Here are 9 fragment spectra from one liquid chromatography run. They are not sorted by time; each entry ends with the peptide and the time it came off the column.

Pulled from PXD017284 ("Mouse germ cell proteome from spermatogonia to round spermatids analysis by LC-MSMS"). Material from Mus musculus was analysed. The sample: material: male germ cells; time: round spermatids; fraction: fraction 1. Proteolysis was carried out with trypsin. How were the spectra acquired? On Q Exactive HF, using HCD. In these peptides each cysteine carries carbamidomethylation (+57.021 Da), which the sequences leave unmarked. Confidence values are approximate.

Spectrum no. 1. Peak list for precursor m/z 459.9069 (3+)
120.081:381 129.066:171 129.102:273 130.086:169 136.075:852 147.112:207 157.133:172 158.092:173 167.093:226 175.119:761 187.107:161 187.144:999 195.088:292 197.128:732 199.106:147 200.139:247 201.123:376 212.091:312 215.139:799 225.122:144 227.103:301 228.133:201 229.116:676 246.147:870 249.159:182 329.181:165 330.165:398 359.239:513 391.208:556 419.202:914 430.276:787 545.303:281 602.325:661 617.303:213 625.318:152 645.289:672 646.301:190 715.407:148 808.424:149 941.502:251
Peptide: ELGHPEIGDAIAR
Assignment confidence: 0.99
Peak annotations:
158.09: y1-NH3
175.12: y1
215.14: a2
225.12: b2-H2O
359.24: y3
419.20: b4-H2O
430.28: y4
545.30: y5
602.33: y6
715.41: y7
941.50: y9
RT (min): 39.7

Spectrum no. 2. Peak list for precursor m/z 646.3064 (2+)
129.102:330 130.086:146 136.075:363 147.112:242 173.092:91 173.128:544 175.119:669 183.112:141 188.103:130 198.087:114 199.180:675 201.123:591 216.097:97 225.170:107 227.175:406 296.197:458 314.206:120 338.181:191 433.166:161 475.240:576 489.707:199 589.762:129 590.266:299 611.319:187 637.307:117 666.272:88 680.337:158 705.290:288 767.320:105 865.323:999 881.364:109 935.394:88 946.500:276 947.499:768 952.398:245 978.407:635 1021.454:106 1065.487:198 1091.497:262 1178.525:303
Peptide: ISLLCDDHYR
Assignment confidence: 0.99
Peak annotations:
136.08: immonium Y
173.13: a2
175.12: y1
183.11: b2-H2O
201.12: b2
296.20: b3-H2O
314.21: b3
338.18: y2
433.17: y6(2+)
475.24: y3
489.71: y7(2+)
589.76: y9(2+)
590.27: y4
637.31: prec-H2O(2+)
705.29: y5
865.32: y6
978.41: y7
1091.50: y8
1178.53: y9
Apparently also in the isolation window: ILIANTGMDTDK, charge 2, m/z 646.33; its peaks: y1 147.11, b2 227.18, y6 666.27, y7 767.32, y8 881.36, y9 952.40, y10 1065.49
RT (min): 42.1

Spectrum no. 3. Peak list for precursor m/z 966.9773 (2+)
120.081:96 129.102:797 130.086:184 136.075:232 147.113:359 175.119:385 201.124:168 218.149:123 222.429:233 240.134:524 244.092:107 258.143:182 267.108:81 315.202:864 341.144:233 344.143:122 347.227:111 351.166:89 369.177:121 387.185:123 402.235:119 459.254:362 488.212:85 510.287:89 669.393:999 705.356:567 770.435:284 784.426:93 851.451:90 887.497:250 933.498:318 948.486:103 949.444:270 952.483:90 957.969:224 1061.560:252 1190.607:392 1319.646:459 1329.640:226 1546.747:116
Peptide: EKENLEEQYTPIGSPAK
Assignment confidence: 0.99
Peak annotations:
129.10: y1-H2O
130.09: y1-NH3
136.08: immonium Y
147.11: y1
201.12: y2-NH3
218.15: y2
240.13: b2-H2O
244.09: int EN
258.14: b2
315.20: y3
369.18: b3-H2O
387.19: b3
402.24: y4
459.25: y5
669.39: y7
770.44: y8
933.50: y9
957.97: prec-H2O(2+)
1061.56: y10
1190.61: y11
1319.65: y12
1546.75: y14
RT (min): 39.5

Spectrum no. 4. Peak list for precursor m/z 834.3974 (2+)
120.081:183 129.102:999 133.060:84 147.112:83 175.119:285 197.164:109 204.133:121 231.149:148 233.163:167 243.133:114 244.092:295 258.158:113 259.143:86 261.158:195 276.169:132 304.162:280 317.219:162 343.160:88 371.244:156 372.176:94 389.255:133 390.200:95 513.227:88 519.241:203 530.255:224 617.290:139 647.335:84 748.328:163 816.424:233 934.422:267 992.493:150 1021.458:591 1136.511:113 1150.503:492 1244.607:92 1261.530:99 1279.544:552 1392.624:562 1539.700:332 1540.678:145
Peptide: KFLEESVSMSPEER
Assignment confidence: 0.99
Peak annotations:
120.08: immonium F
175.12: y1
233.16: int FL-CO
243.13: int LE
258.16: b2-H2O
259.14: b2-NH3
261.16: int FL
276.17: b2
304.16: y2
371.24: b3-H2O
372.18: int LEE
389.26: b3
390.20: int FLE
513.23: y4-NH3
519.24: int FLEE
530.26: y4
617.29: y5
647.34: b5
748.33: y6
816.42: b7-NH3
934.42: y8
1021.46: y9
1150.50: y10
1261.53: y11-H2O
1279.54: y11
1392.62: y12
1539.70: y13
RT (min): 43.9

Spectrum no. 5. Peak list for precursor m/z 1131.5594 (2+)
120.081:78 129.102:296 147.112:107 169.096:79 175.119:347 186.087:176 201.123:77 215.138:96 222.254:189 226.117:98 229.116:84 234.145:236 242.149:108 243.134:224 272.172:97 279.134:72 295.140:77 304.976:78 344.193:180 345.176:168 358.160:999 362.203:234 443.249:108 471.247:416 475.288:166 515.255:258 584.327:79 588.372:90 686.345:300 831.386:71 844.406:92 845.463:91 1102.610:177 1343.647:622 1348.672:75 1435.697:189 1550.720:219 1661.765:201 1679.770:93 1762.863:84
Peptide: LEDLLQDSMDEKEQLIQSK
Assignment confidence: 0.99
Peak annotations:
129.10: y1-H2O
147.11: y1
201.12: int DL-CO
215.14: a2
229.12: int DL
234.15: y2
242.15: int LQ
243.13: b2
344.19: y3-H2O
345.18: y3-NH3
358.16: b3
362.20: y3
443.25: a4
471.25: b4
475.29: y4
584.33: b5
588.37: y5
831.39: y14-NH3(2+)
845.46: y7
1102.61: y9
1348.67: y11
1435.70: y12
1550.72: y13
1661.77: y14-NH3
RT (min): 67.8

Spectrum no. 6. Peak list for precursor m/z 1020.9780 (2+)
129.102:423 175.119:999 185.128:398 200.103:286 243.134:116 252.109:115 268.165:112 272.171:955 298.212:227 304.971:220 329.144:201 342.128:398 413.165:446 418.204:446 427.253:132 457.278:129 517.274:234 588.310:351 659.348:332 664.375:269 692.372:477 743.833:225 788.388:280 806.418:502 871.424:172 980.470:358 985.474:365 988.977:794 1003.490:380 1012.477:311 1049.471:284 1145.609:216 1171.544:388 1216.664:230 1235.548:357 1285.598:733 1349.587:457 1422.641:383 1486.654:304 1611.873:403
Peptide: LALEQHNWNM[Oxidation]EAAVQDR
Assignment confidence: 0.99
Peak annotations:
175.12: y1
185.13: b2
243.13: int LE
252.11: int HN
298.21: b3
418.20: y3
427.25: b4
517.27: y4
588.31: y5
659.35: y6
664.38: a6
692.37: b6
743.83: y12(2+)
788.39: y7
806.42: b7
871.42: y8-CH4SO
985.47: y9-CH4SO
988.98: prec-CH4SO(2+)
1012.48: prec-NH3(2+)
1049.47: y9
1171.54: y10-CH4SO
1235.55: y10
1285.60: y11-CH4SO
1349.59: y11
1422.64: y12-CH4SO
1486.65: y12
RT (min): 44.2

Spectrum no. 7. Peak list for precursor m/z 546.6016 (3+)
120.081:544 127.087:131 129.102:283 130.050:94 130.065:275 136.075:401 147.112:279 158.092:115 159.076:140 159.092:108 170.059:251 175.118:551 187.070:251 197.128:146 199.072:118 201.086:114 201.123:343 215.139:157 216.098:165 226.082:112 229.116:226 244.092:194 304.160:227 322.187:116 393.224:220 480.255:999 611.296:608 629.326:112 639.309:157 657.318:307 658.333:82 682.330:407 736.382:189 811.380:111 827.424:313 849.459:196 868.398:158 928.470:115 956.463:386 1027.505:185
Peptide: ELREELGEAMSAFR
Assignment confidence: 0.99
Peak annotations:
120.08: immonium F
158.09: y1-NH3
159.08: int SA
175.12: y1
187.07: int GE
201.09: int EA
215.14: a2
322.19: y2
393.22: y3
480.26: y4
611.30: y5
629.33: a5
639.31: b5-H2O
657.32: b5
682.33: y6
811.38: y7
827.42: b7
868.40: y8
928.47: a8
956.46: b8
1027.51: b9
RT (min): 73.0

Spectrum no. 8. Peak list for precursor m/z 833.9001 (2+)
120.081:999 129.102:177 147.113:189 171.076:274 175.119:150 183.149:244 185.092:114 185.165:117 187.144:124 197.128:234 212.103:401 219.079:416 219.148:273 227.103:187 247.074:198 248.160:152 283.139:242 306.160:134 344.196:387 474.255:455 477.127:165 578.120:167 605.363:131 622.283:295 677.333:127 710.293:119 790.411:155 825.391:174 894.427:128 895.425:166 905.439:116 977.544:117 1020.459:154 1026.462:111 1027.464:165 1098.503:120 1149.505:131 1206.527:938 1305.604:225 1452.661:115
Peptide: LTFVGEDDIEIEMR
Assignment confidence: 0.99
Peak annotations:
120.08: immonium F
175.12: y1
187.14: a2
197.13: b2-H2O
306.16: y2
344.20: b3-H2O
677.33: y5
790.41: y6
825.39: prec-NH3(2+)
905.44: y7
1020.46: y8
1149.51: y9
1206.53: y10
1305.60: y11
1452.66: y12
RT (min): 76.6

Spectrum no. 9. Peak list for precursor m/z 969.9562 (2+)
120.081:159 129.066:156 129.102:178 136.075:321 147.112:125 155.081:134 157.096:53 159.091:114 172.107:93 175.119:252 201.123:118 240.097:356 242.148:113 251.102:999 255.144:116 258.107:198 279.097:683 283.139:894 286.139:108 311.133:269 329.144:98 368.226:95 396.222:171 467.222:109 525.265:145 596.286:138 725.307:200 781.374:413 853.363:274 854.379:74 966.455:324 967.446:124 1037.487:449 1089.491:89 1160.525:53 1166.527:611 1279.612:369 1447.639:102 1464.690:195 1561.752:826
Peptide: DYVPGQLEALQEEYER
Assignment confidence: 0.99
Peak annotations:
136.08: immonium Y
155.08: int PG
175.12: y1
240.10: int QE-H2O
242.15: int QL
251.10: a2
258.11: int QE
279.10: b2
283.14: int PGQ
396.22: int PGQL
467.22: y3
525.27: int PGQLE
725.31: y5
781.37: y13(2+)
853.36: y6
966.46: y7
1037.49: y8
1166.53: y9
1279.61: y10
1464.69: y12
1561.75: y13
RT (min): 74.1